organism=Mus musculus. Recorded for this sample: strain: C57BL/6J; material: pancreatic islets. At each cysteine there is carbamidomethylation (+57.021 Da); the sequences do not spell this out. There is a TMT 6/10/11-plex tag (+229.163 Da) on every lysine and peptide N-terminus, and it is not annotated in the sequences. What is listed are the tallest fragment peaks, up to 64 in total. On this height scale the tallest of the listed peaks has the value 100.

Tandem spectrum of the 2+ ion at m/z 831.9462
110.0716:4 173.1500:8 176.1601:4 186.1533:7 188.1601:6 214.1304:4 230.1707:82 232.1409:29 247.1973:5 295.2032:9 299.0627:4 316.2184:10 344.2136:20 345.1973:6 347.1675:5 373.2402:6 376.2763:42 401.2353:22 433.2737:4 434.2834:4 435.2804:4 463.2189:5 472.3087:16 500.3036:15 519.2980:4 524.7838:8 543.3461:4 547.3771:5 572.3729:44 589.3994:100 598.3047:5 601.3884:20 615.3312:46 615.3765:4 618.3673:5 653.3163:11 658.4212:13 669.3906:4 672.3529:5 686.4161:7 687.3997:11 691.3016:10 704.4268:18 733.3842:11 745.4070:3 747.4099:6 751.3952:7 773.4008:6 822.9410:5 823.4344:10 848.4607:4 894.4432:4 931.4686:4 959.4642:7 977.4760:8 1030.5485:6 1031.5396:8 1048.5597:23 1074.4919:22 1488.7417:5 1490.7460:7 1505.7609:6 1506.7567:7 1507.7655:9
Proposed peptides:
1) NGVN(deam)GTGEN(deam)GRK (0.99)
Modifications: deamidation on N4 and deamidation on N9 | Molecular formula: C62[13C]8H117N19[15N]2O25 | Monoisotopic mass: 1661.8739 Da | Precursor mass error: +2.4 ppm | Explained intensity: 68% | Protein: Integrin beta-1 (Itgb1, P09055) | Residues: 403-414 | Observed mass: 1661.878 Da
Ion assignments: 376.2763 (y1); 589.3994 (y3); 704.4268 (y4); 1048.5597 (y8); 524.7838 (y8++); 344.2136 (b1); 401.2353 (b2); 500.3036 (b3); 615.3312 (b4); 672.3529 (b5); 773.4008 (b6); 959.4642 (b8); 1074.4919 (b9); 572.3729 (y3-NH3); 686.4161 (y4-H2O); 687.3997 (y4-NH3); 1030.5485 (y8-H2O); 1031.5396 (y8-NH3); 598.3047 (b4-NH3); 316.2184 (a1); 373.2402 (a2); 472.3087 (a3); 745.4070 (a6); 931.4686 (a8); 822.9410 (precursor-H2O++); 823.4344 (precursor-NH3++); 214.1304 (GR internal); 230.1707 (tag ion)